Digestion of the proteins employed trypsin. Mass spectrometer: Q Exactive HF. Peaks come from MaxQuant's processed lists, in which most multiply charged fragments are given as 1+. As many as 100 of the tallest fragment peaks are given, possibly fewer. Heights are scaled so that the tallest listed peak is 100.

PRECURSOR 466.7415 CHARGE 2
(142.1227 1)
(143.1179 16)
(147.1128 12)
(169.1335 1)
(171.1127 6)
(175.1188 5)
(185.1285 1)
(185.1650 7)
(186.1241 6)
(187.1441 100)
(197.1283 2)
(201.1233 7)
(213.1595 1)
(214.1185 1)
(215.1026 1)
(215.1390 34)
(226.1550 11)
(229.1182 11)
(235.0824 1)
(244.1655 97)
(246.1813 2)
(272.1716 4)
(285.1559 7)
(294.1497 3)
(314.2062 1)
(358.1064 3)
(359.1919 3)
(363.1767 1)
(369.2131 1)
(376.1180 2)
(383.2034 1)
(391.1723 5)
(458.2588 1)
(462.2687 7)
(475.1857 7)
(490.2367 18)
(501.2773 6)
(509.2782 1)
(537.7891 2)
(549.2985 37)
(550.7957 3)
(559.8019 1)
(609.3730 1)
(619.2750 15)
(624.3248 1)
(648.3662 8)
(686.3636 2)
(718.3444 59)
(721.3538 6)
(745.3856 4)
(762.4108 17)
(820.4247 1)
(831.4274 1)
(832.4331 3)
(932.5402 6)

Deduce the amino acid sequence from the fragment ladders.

The neutral mass of the precursor (m/z 466.7415, 2+) is 931.468 Da.

The y ions, taken from the C-terminus, build up from water plus a proton (19.018):
y1 147.1128: +128.0950 = K
y2 244.1655: +97.0527 = P
y3 359.1919: +115.0264 = D
y4 490.2367: +131.0448 = M
y5 619.2750: +129.0383 = E
y6 718.3444: +99.0694 = V
y7 831.4274: +113.0830 = L/I
The whole peptide (MH+) lies 101.05 above the last y ion, matching T

Here is the b series, read from the N-terminus and starting from a proton (1.007):
b2 215.1390: +214.1317 = possibly L/I + T
b3 314.2062: +99.0672 = V

The peptide comes out as TLVEMDPK, calculated mass 931.468 Da. Note that the steps do not separate L from I.

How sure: very strong
Assignments: 147.11 is y1, 185.17 is LV-CO internal, 187.14 is a2, 197.13 is b2-H2O, 201.12 is VE-CO internal, 213.16 is LV internal, 215.14 is b2, 226.16 is y2-H2O, 229.12 is VE internal, 244.17 is y2, 314.21 is b3, 358.11 is EMD-H2O internal, 359.19 is y3, 376.12 is EMD internal, 475.19 is VEMD internal, 490.24 is y4, 619.28 is y5, 718.34 is y6, 831.43 is y7